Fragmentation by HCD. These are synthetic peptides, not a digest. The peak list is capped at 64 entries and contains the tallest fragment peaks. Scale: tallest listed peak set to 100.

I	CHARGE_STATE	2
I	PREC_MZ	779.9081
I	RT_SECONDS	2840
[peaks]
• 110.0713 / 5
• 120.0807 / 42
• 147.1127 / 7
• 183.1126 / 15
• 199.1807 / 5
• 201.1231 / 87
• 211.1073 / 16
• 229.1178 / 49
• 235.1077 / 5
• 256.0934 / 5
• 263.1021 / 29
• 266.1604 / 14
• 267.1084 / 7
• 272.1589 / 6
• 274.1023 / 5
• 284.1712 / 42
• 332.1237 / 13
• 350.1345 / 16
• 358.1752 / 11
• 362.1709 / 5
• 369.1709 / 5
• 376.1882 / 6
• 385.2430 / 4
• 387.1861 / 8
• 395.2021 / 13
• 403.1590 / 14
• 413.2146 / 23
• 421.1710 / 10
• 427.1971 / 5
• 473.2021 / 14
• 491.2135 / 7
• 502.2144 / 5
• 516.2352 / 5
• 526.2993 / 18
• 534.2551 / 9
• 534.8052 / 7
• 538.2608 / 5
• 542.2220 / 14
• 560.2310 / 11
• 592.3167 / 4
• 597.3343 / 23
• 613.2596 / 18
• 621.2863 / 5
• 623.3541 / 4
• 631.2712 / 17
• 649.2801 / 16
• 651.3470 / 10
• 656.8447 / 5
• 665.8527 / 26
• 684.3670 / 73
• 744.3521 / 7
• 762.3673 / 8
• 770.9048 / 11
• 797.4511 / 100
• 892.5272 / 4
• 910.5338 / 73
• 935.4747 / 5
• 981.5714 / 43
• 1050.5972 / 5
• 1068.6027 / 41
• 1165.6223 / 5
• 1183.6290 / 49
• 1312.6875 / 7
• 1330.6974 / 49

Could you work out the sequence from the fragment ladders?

Neutral mass 1557.802 Da (precursor m/z 779.9081, 2+).

The y-ion series, read from the C-terminus, with a start of 19.018 (water plus a proton):
y1 147.1127: +128.0949 = K
y2 284.1712: +137.0585 = H
y3 413.2146: +129.0434 = E
y4 526.2993: +113.0847 = L/I
y5 597.3343: +71.0350 = A
y6 684.3670: +87.0327 = S
y7 797.4511: +113.0841 = L/I
y8 910.5338: +113.0827 = L/I
y9 981.5714: +71.0376 = A
y10 1068.6027: +87.0313 = S
y11 1183.6290: +115.0263 = D
y12 1330.6974: +147.0684 = F
Beyond the last y ion, up to the whole peptide (MH+): 228.11 = a mass that would fit D + L/I, or E + V, or M + P

b ladder, starting at 1.007 for a proton, read from the N-terminus:
b2 229.1178: +228.1105 = a mass that would fit D + L/I, or E + V, or M + P
b3 376.1882: +147.0704 = F
b4 491.2135: +115.0253 = D
b6 649.2801: +158.0666 = a mass that would fit A + S, or G + T
b7 762.3673: +113.0872 = L/I

That gives (228.1105 Da)FDSALLSALEHK; these steps do not settle the rest. Each L may be isoleucine.

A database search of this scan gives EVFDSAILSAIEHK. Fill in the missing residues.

228.1105: EV, 228.111 by calculation
Peptide mass: 1557.804 Da (calculated).

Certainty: secure, 99%
Assigned peaks: 110.0713 imm H | 120.0807 imm F | 147.1127 y1 | 201.1231 a2 | 211.1073 b2-H2O | 229.1178 b2 | 235.1077 internal FD-CO | 256.0934 internal DSA-H2O | 263.1021 internal FD | 266.1604 y2-H2O | 267.1084 internal EH | 272.1589 internal SAI | 274.1023 internal DSA | 284.1712 y2 | 332.1237 internal FDS-H2O | 350.1345 internal FDS | 358.1752 b3-H2O | 362.1709 internal VFD | 376.1882 b3 | 385.2430 internal SAIL | 387.1861 internal DSAI | 395.2021 y3-H2O | 413.2146 y3 | 421.1710 internal FDSA | 473.2021 b4-H2O | 491.2135 b4 | 526.2993 y4 | 534.8052 y10++ | 560.2310 b5-H2O | 592.3167 y11++ | 597.3343 y5 | 621.2863 a6 | 631.2712 b6-H2O | 649.2801 b6 | 656.8447 y12-H2O++ | 665.8527 y12++ | 684.3670 y6 | 744.3521 b7-H2O | 762.3673 b7 | 770.9048 precursor-H2O++ | 797.4511 y7 | 892.5272 y8-H2O | 910.5338 y8 | 981.5714 y9 | 1050.5972 y10-H2O | 1068.6027 y10 | 1165.6223 y11-H2O | 1183.6290 y11 | 1312.6875 y12-H2O | 1330.6974 y12